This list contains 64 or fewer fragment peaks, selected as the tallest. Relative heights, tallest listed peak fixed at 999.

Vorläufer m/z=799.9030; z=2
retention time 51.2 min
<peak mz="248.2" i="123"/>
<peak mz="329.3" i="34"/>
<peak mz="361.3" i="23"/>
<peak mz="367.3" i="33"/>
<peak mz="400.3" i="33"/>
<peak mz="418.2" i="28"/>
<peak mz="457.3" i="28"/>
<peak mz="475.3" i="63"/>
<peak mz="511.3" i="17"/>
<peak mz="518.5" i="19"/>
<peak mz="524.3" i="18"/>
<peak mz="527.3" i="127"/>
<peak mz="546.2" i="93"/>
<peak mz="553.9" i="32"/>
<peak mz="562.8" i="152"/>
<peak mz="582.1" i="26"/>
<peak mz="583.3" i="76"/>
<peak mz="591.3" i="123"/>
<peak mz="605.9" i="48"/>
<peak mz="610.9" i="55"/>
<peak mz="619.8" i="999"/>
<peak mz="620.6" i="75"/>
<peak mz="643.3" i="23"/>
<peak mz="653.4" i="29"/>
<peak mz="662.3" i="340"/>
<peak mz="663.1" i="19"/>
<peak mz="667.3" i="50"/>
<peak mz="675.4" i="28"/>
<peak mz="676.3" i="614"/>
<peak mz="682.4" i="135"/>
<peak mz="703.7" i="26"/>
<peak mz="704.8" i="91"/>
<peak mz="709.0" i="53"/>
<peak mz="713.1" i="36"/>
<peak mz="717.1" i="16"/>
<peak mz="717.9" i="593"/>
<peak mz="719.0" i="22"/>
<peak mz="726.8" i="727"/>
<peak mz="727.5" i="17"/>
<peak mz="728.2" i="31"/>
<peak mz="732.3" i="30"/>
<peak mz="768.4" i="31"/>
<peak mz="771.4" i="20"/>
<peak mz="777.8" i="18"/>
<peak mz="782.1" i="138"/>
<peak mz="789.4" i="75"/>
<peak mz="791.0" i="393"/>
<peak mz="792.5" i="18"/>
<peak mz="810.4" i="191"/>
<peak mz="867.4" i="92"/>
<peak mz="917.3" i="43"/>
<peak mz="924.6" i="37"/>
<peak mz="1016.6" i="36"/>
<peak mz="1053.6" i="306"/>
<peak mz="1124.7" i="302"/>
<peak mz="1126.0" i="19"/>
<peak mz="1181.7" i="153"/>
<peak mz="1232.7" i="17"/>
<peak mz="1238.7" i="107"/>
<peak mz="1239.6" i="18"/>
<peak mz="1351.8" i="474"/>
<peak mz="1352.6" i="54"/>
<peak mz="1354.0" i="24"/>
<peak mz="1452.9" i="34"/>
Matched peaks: 248.2 y2; 361.3 y3; 367.3 b1; 400.3 y4-H2O; 418.2 y4; 457.3 y5-H2O; 475.3 y5; 527.3 b8^2; 546.2 y6; 562.8 b9^2; 583.3 b3; 591.3 b10^2; 619.8 b11^2; 675.4 y7; 676.3 b12^2; 682.4 b4; 726.8 b13^2; 732.3 y8; 771.4 y9-H2O; 789.4 y9; 791.0 precursor-H2O^2; 792.5 b5-H2O; 810.4 b5; 867.4 b6; 917.3 y10; 924.6 b7; 1016.6 y11; 1053.6 b8; 1124.7 b9; 1181.7 b10; 1238.7 b11; 1239.6 b11 iso1; 1351.8 b12; 1452.9 b13
Candidate peptides:
- [+229.1629]-HTDVQGGEAGGITQ - 0.99
Modifications: a TMT 6/10/11-plex tag on the N-terminus; Elemental formula: C63[13C]4H108N19[15N]O25; Share of listed intensity explained: 74%; Cleavages seen: 12 of 13; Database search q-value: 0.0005; Source protein: Eukaryotic translation initiation factor 5B (PAPYR_201, A0ABQ8UV46); Protein positions: 434-447; Observed mass: 1597.791 Da; Termini: one end was not made by the enzyme

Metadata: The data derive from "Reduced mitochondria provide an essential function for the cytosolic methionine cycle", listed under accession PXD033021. Biological source: Paratrimastix pyriformis. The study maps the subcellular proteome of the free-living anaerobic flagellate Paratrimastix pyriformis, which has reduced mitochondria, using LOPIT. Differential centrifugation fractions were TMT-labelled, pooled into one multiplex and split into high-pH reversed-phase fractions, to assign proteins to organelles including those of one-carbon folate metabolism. Recorded for this sample: material: cells; tmt channels: differential centrifugation subcellular fractions (LOPIT). Proteins were proteolysed with trypsin. Setup: Orbitrap Fusion, CID. Fragments were measured at unit resolution, so match them within 0.5 m/z.